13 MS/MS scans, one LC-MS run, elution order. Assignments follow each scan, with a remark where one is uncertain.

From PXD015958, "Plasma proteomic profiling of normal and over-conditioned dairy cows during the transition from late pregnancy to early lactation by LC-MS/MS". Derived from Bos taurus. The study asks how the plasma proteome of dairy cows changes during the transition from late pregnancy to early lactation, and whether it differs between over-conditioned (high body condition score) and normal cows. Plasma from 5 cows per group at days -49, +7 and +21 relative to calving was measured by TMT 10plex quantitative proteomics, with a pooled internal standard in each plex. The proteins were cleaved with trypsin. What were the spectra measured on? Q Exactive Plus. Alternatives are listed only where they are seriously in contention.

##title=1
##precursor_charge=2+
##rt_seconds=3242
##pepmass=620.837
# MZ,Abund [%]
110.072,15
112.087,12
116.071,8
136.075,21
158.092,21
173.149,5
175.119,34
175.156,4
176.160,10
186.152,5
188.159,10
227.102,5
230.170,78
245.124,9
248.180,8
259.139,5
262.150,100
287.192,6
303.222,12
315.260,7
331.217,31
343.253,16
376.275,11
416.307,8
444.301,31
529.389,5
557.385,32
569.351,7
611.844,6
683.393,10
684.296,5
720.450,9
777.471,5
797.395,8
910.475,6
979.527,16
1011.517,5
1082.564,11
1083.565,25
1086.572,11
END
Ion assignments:
112.087,R-NH3 immonium
136.075,Y immonium
158.092,y(1)-NH3
175.119,y(1)
230.170,whole tag
245.124,y(2)-NH3
262.150,y(2)
303.222,a(1)
331.217,b(1)
416.307,a(2)
444.301,b(2)
529.389,a(3)
557.385,b(3)
684.296,y(6)
720.450,b(4)
777.471,b(5)
979.527,b(7)
Best hit: [TMT6plex]-TIIYGDSSR
Confidence: more likely than not, 65%
Lower-ranked matches: [TMT6plex]-TLIYGDSSR (less likely, 5%); another sequence or form (less likely, 30%)

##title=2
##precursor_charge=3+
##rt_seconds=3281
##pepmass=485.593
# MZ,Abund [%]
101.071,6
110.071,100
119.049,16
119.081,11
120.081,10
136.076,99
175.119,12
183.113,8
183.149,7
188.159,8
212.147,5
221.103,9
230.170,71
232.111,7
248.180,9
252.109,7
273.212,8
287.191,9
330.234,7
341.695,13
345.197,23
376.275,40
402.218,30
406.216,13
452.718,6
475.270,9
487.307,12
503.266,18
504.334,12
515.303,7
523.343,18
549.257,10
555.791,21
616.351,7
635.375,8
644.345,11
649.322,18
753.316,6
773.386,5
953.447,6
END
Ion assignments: nothing assigned
Best hit: no confident match

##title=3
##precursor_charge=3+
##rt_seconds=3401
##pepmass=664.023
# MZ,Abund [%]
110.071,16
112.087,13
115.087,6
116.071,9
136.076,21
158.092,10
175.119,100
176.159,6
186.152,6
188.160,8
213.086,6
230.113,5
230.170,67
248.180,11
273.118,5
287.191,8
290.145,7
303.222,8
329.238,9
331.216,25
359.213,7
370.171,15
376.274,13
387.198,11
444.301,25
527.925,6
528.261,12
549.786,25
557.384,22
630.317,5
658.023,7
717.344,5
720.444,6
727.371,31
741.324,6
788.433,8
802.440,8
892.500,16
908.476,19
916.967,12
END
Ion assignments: nothing assigned
Best hit: unidentified

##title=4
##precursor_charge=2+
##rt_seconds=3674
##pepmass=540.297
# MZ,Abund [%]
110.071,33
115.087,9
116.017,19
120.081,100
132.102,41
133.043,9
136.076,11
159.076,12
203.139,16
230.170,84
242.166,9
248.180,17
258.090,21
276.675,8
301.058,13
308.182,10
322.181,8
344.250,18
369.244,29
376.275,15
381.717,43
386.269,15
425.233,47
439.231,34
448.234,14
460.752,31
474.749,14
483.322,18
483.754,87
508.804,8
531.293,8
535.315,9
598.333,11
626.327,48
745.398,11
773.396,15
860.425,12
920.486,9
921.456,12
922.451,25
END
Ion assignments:
120.081,F immonium
132.102,y(1)
133.043,C(cam) immonium
203.139,y(2)
230.170,whole tag
386.269,b(1)
439.231,b(5)++
474.749,b(6)++
483.322,b(2)
531.293,prec-H2O++
626.327,b(3)-NH3
773.396,b(4)-NH3
860.425,b(5)-NH3
Best hit: [TMT6plex]-RPC[Carbamidomethyl]FSAL
Confidence: highly likely, 95%
Molecular formula: C45[13C]4H79N12[15N]O12S | Share of listed intensity explained: 43% | Backbone bonds with an ion: 4 of 6

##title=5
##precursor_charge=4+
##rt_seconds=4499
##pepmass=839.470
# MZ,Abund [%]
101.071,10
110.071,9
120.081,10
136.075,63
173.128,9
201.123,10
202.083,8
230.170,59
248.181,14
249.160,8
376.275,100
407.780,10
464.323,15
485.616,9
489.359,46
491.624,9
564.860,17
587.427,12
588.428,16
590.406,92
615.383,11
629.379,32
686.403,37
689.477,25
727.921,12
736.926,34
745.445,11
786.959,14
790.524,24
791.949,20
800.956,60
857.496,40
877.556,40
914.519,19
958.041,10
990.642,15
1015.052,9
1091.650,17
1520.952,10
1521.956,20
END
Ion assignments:
101.071,Q immonium
136.075,Y immonium
173.128,internal LS-CO
201.123,internal LS
202.083,internal SN
230.170,whole tag
376.275,y(1)
407.780,b(3)++
464.323,b(4)++
489.359,y(2)
564.860,b(6)++
587.427,b(1)
588.428,b(1) M+1
590.406,y(3)
629.379,b(7)++
686.403,b(8)++
689.477,y(4)
727.921,b(9)-H2O++
736.926,b(9)++
790.524,y(5)
791.949,b(10)-H2O++
800.956,b(10)++
857.496,b(11)++
877.556,y(6)
914.519,b(12)++
958.041,b(13)++
990.642,y(7)
1015.052,b(14)++
Best hit: [TMT6plex]-K[TMT6plex]QVLSNENTQLNSNN[Deamidated]GYLSTVTIK[TMT6plex] via the M+1 peak
Confidence: more likely than not, 80%
Lower-ranked matches: [TMT6plex]-K[TMT6plex]QVLSNENTQLNSN[Deamidated]NGYLSTVTIK[TMT6plex] via the M+1 peak (less likely, 5%); another sequence or form (less likely, 15%)

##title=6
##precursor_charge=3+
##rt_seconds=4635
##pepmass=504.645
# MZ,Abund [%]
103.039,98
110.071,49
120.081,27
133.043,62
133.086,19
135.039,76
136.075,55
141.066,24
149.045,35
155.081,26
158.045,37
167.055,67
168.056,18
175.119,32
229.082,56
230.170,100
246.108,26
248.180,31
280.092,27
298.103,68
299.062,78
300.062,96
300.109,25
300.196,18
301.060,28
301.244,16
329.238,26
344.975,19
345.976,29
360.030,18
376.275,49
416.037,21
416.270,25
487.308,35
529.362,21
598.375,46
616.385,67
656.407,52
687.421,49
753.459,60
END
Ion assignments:
175.119,y(1)
230.170,whole tag
300.196,y(5)++
301.244,a(1)
329.238,b(1)
416.270,b(2)
598.375,b(4)-H2O
616.385,b(4)
656.407,y(6)
687.421,b(5)
753.459,y(7)
Best hit: [TMT6plex]-VSLSAAPGPLTLR via the M+1 peak
Confidence: almost certain, 99%
Molecular formula: C65[13C]4H120N17[15N]O19 | Share of listed intensity explained: 29% | Backbone bonds with an ion: 8 of 12

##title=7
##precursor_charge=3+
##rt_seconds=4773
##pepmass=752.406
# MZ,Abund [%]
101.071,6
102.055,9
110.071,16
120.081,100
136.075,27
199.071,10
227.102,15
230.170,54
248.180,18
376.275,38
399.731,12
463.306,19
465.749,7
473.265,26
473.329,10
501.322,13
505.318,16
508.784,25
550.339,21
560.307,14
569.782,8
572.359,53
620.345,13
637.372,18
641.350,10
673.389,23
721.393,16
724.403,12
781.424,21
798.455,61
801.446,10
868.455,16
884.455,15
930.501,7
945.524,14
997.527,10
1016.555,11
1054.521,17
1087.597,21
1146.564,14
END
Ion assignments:
102.055,E immonium
120.081,F immonium
227.102,internal PE
230.170,whole tag
376.275,y(1)
463.306,y(2)
473.329,a(3)
501.322,b(3)
550.339,y(3)
572.359,b(4)
620.345,y(4)-NH3
637.372,y(4)
724.403,y(5)
781.424,y(6)
798.455,b(6)
868.455,y(7)
945.524,b(7)
1016.555,b(8)
1054.521,y(9)
1087.597,b(9)
Best hit: [TMT6plex]-TGLAPEFAALGESGSSSSK[TMT6plex] via the M+1 peak
Confidence: almost certain, 99%
Molecular formula: C92[13C]8H162N22[15N]2O34 | Share of listed intensity explained: 65% | Backbone bonds with an ion: 14 of 18

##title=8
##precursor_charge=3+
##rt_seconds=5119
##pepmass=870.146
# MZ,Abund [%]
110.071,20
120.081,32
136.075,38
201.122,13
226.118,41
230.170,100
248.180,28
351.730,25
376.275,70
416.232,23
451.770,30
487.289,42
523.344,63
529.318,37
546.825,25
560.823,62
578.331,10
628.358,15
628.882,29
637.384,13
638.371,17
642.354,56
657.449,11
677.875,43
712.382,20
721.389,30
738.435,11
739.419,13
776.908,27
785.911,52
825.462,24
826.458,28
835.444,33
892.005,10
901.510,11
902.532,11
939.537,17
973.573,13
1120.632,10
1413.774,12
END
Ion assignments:
120.081,F immonium
136.075,Y immonium
201.122,internal LS
230.170,whole tag
351.730,b(2)++
376.275,y(1)
451.770,b(4)++
487.289,b(5)++
523.344,y(2)
560.823,b(6)++
638.371,y(3)
642.354,b(7)++
677.875,b(8)++
712.382,b(9)-H2O++
721.389,b(9)++
739.419,y(4)
776.908,b(10)-H2O++
785.911,b(10)++
826.458,y(5)
835.444,b(11)++
902.532,b(4)
939.537,y(6)
973.573,b(5)
1120.632,b(6)
Best hit: [TMT6plex]-K[TMT6plex]DAEAFYASEVLSTN[Deamidated]FK[TMT6plex]
Confidence: highly likely, 90%
Lower-ranked matches: [TMT6plex]-K[TMT6plex]DAEAFYASEVLSTNFK[TMT6plex] via the M+1 peak (less likely, 10%)
The 1 Da shift has two readings: isotope or deamidation.
Molecular formula: C111[13C]12H189N22[15N]3O36 | Share of listed intensity explained: 73% | Backbone bonds with an ion: 14 of 16

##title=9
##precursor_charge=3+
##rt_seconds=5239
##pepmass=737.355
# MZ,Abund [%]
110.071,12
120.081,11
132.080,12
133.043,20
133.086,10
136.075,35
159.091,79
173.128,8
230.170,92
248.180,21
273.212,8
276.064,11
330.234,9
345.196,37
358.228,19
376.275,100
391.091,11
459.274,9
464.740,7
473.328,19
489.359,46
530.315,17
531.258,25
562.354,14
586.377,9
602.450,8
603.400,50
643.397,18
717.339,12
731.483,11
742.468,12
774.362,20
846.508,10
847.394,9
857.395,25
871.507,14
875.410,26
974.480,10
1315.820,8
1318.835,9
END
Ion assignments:
133.043,C(cam) immonium
159.091,W immonium
230.170,whole tag
276.064,internal C[Carbamidomethyl]D
345.196,b(1)
376.275,y(1)
391.091,internal C[Carbamidomethyl]DD
489.359,y(2)
531.258,b(3)
586.377,y(3)-NH3
603.400,y(3)
717.339,b(4)
774.362,b(5)
846.508,y(5)
857.395,b(6)-H2O
875.410,b(6)
974.480,b(7)
Best hit: [TMT6plex]-N[Deamidated]GEWGTVC[Carbamidomethyl]DDGWNLK[TMT6plex]
Confidence: almost certain, 99%
Molecular formula: C91[13C]8H146N22[15N]2O31S | Share of listed intensity explained: 66% | Backbone bonds with an ion: 10 of 14

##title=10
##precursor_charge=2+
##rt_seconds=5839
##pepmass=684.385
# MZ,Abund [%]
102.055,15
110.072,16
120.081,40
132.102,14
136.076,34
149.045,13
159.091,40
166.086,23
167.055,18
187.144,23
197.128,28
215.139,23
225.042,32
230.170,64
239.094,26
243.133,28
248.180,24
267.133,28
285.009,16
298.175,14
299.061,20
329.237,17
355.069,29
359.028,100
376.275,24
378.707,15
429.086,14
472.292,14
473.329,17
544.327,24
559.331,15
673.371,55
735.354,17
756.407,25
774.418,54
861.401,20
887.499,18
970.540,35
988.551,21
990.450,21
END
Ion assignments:
102.055,E immonium
120.081,F immonium
166.086,y(1)
230.170,whole tag
267.133,y(2)
329.237,b(1)
544.327,b(3)
673.371,b(4)
756.407,b(5)-H2O
774.418,b(5)
887.499,b(6)
970.540,b(7)-H2O
988.551,b(7)
Best hit: [TMT6plex]-VTNETLTLTF
Confidence: almost certain, 99%
Molecular formula: C59[13C]4H103N12[15N]O20 | Share of listed intensity explained: 39% | Backbone bonds with an ion: 8 of 9

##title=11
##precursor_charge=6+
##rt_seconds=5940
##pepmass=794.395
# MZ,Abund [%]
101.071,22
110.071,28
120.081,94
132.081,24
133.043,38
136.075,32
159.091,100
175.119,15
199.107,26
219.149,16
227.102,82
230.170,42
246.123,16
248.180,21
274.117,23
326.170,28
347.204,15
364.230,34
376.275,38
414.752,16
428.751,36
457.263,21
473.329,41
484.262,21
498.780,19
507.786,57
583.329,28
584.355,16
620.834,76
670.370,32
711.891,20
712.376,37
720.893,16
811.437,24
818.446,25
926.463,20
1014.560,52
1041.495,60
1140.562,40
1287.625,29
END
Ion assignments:
101.071,Q immonium
110.071,H immonium
120.081,F immonium
133.043,C(cam) immonium
159.091,W immonium
175.119,y(1)
230.170,whole tag
326.170,internal PEV
347.204,y(3)
484.262,y(4)
583.329,y(5)
712.376,y(6)
811.437,y(7)
926.463,y(8)
1014.560,b(8)-CH4SO
1041.495,y(9)
1140.562,y(10)
1287.625,y(11)
Best hit: [TMT6plex]-DTLM[Oxidation]ITGTPEVTC[Carbamidomethyl]VVVNVGHDNPEVQFSWFVDDVEVHTAR via the M+3 peak
Confidence: more likely than not, 65%
Lower-ranked matches: [TMT6plex]-DTLMITGTPEVTC[Carbamidomethyl]VVVNVGH[Oxidation]DNPEVQFSWFVDDVEVHTAR via the M+3 peak (less likely, 5%); another sequence or form (less likely, 30%)
Positional isomers that this scan does not fully resolve.

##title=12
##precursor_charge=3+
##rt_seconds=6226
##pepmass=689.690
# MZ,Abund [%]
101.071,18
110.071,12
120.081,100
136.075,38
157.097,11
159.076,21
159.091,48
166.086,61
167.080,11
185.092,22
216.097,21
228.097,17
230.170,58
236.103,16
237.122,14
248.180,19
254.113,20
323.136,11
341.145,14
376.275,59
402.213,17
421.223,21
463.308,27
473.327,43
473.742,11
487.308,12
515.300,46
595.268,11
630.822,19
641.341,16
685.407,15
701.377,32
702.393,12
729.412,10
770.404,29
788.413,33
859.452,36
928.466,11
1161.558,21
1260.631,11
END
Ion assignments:
101.071,Q immonium
120.081,F immonium
157.097,internal PS-CO
159.076,internal SA
159.091,W immonium
166.086,y(1)
167.080,internal PS-H2O
185.092,internal PS
216.097,internal SQ
230.170,whole tag
237.122,y(2)
402.213,b(2)
487.308,a(3)
515.300,b(3)
595.268,y(6)
701.377,b(4)
770.404,b(5)-H2O
788.413,b(5)
859.452,b(6)
928.466,b(7)-H2O
1161.558,b(9)
1260.631,b(10)
Best hit: [TMT6plex]-DGLWSASSQVVLPSSSAF
Confidence: almost certain, 99%
Molecular formula: C90[13C]4H144N21[15N]O30 | Share of listed intensity explained: 63% | Backbone bonds with an ion: 10 of 17

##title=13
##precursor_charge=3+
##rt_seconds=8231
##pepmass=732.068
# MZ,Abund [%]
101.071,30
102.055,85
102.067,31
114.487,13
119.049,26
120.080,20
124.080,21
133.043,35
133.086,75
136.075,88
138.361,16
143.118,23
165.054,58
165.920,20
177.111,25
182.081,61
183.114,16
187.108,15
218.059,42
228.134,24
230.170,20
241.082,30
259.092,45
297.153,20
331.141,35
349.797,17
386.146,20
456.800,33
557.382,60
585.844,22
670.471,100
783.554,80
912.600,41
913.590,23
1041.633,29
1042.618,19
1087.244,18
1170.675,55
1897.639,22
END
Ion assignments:
101.071,Q immonium
102.055,E immonium
133.043,C(cam) immonium
136.075,Y immonium
182.081,y(1)
230.170,whole tag
331.141,internal C[Carbamidomethyl]GL
557.382,b(3)
670.471,b(4)
783.554,b(5)
912.600,b(6)
1041.633,b(7)
1170.675,b(8)
Best hit: [TMT6plex]-IITILEEEVQVSVC[Carbamidomethyl]GLY
Confidence: highly likely, 90%
Molecular formula: C96[13C]4H165N20[15N]O31S | Share of listed intensity explained: 51% | Backbone bonds with an ion: 7 of 16